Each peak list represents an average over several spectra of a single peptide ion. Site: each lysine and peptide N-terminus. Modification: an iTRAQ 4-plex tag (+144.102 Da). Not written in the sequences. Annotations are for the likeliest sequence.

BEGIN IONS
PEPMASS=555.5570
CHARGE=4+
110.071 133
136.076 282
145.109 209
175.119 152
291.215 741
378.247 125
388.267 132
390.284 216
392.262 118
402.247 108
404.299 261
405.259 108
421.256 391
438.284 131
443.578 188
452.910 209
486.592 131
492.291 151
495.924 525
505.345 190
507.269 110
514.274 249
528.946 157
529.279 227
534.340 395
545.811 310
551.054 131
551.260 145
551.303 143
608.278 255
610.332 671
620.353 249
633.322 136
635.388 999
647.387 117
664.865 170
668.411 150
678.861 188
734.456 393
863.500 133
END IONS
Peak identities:
ion	m/z
y1 +R	175.119
y3 +FV	421.256
y4 +I	534.340
y5 +T	635.388
y6 +V	734.456
y7 +E	863.500
b3 +DYQ	551.260
b4 +G	608.278
b7(2+) +PLK	545.811
b8(2+) +E	610.332
b9(2+) +H	678.861
b9(3+)	452.910
b10(3+) +E	495.924
b11(3+) +V	528.946
precursor-H2O(4+)	551.054
precursor-NH3(4+)	551.303
int. KE	402.247
Imm-H	110.071
Imm-Y	136.076
intact tag	145.109
b11(3+) iso1	529.279
Best candidate: DYQGPLKEHEVTIFVR (0.99)
Calculated monoisotopic mass: 2218.1990 Da; Order not shown by the fragments: D1-Q3, P5-K7, F14-V15

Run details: Derived from Plasmodium falciparum. Fragmentation method: HCD.